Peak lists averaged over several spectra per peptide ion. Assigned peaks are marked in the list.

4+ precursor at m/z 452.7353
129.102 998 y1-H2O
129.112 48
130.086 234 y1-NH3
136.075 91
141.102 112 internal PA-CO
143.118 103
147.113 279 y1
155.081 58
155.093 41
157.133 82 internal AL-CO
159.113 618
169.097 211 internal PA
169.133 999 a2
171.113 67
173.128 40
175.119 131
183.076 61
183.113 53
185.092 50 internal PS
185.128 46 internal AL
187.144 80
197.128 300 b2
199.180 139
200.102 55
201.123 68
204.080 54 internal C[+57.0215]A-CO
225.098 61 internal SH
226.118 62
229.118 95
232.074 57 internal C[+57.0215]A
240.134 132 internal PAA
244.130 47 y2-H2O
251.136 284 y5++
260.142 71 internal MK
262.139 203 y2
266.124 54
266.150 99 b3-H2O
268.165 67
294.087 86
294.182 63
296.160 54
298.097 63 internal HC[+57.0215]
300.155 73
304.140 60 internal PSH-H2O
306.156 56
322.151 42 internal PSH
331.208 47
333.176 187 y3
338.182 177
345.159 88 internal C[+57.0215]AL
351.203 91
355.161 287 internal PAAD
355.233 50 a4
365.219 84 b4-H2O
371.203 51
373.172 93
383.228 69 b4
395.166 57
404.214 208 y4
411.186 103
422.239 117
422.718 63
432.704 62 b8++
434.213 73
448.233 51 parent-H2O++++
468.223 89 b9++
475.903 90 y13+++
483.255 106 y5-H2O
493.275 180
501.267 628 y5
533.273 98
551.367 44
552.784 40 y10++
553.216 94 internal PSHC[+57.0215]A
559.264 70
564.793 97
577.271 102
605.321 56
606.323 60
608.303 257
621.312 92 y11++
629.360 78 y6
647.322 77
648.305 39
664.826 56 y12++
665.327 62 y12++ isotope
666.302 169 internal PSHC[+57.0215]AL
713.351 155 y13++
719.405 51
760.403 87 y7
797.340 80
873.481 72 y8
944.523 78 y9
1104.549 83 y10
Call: PVSVPSHC[+57.0215]ALMKPAADK, 99%
Chemical formula: C78H130N22O23S2 | Monoisotopic mass: 1806.9121 Da | Protein match: Malonyl CoA-acyl carrier protein transacylase (fabD, P0AAI9) | Order not fixed by the main ion series: P1-V2, S3-V4

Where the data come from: Biological source: Escherichia coli. Peptide fragmentation: HCD.